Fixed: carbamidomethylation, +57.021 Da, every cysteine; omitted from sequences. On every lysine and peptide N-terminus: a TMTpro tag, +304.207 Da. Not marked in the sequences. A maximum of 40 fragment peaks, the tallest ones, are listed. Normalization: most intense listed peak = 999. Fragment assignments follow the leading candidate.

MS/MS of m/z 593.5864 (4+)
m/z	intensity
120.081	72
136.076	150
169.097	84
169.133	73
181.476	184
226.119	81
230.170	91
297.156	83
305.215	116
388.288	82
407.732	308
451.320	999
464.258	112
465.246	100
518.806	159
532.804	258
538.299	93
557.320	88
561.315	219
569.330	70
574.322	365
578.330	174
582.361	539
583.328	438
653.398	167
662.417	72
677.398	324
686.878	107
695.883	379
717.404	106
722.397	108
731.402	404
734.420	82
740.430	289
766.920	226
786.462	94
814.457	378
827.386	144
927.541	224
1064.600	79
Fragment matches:
451.320  y1
582.361  y2
653.398  y3
740.430  y4
465.246  b1
578.330  b2
677.398  b3
814.457  b4
407.732  b4²⁺
927.541  b5
1064.600  b6
532.804  b6²⁺
583.328  b7²⁺
695.883  b10²⁺
464.258  b10³⁺
731.402  b11²⁺
766.920  b12²⁺
574.322  b7-H2O²⁺
686.878  b10-H2O²⁺
722.397  b11-H2O²⁺
786.462  a4
169.097  internal PA
226.119  internal PAG
297.156  internal PAGA
305.215  tag ion
Proposed peptide: CIVHIHTPAGAAVSAMK
Conf.: 99%
Mods: only the fixed ones; Molecular formula: C92[13C]14H177N25[15N]4O27S2; Intensity explained: 79%; Protein match: Alpha-adducin (Add1, Q9QYC0); Species: Mus musculus; Residues the ladder does not order: P8-G10

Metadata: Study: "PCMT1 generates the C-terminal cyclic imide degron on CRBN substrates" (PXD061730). Organisms in this study: Homo sapiens and Mus musculus. Recorded for this sample: run type: fraction series; material: hippocampus; tmt channels: wild type and Crbn knockout mice (4 each); fraction: 7. Protease used: trypsin. MS2 spectra: HCD, acquired on Orbitrap Eclipse.